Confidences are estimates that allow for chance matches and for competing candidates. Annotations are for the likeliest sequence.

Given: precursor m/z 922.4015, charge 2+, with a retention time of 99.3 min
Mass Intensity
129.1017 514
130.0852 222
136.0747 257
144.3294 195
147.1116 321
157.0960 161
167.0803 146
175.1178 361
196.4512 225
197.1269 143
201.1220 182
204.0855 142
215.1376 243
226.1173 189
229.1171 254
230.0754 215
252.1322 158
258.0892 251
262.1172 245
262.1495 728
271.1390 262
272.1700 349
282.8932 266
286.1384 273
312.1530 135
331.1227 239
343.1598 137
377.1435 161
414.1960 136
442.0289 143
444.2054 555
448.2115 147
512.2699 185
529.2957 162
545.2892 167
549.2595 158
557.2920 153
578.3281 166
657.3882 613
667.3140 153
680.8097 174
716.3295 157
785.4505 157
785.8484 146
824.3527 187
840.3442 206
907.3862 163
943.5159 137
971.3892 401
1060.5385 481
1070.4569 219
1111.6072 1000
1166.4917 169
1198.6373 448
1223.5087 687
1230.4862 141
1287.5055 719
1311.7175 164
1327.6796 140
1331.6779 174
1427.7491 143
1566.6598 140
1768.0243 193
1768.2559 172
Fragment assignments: y1 (175.1178), b2-H2O (197.1269), b2 (215.1376), y2 (262.1495), b3-H2O (312.1530), internal TDN (331.1227), internal DNI (343.1598), b4 (444.2054), y4 (448.2115), a5 (529.2957), y5 (549.2595), b5 (557.2920), y8 (824.3527), y9-CH4SO (907.3862), y9 (971.3892), y10 (1070.4569), y11-CH4SO (1166.4917), y12-CH4SO (1223.5087), y11 (1230.4862), y12 (1287.5055)
ID: ITDNIGC(+57.02)VM(+15.99)SGMTADSR
Certainty: 0.65
Also possible: ITDNIGC(+57.02)VMSGM(+15.99)TADSR (confidence 0.30)
Measured neutral mass: 1842.788 Da

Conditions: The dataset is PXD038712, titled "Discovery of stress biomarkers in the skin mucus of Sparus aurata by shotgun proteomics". Sample: Sparus aurata. Conditions of this sample: material: skin mucus; treatment: repeated net-handling. The digesting enzyme was trypsin. Acquisition was done on Q Exactive.